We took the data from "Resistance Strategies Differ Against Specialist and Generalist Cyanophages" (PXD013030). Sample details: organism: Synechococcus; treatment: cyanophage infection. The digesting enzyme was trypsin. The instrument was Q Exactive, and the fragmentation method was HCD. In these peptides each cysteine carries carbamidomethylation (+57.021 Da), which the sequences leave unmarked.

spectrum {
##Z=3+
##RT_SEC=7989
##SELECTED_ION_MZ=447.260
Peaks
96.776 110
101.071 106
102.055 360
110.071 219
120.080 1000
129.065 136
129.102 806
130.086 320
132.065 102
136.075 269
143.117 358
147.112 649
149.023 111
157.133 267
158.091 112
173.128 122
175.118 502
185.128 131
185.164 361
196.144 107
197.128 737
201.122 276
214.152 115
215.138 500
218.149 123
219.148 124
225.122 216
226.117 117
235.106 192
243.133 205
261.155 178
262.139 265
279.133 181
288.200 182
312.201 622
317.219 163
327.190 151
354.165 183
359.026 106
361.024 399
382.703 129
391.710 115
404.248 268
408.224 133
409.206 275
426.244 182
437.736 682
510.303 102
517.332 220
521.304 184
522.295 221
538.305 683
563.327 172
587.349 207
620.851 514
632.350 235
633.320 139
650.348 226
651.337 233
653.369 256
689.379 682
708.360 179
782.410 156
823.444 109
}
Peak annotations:
m/z 147.112: y1+ +K
m/z 317.219: y3+ +GL
m/z 404.248: y4+ +S
m/z 517.332: y5+ +L
m/z 689.379: y7+ +GD
m/z 620.851: y13++
m/z 538.305: b6+
m/z 823.444: b9+ +LGD
m/z 130.086: y1-NH3+
m/z 129.102: a2+
m/z 226.117: int(PAG)
Peptide: VGRPAGLGDLSGLK - 99%
Calculated monoisotopic mass: 1338.7619 Da
Neutral mass: 1338.758 Da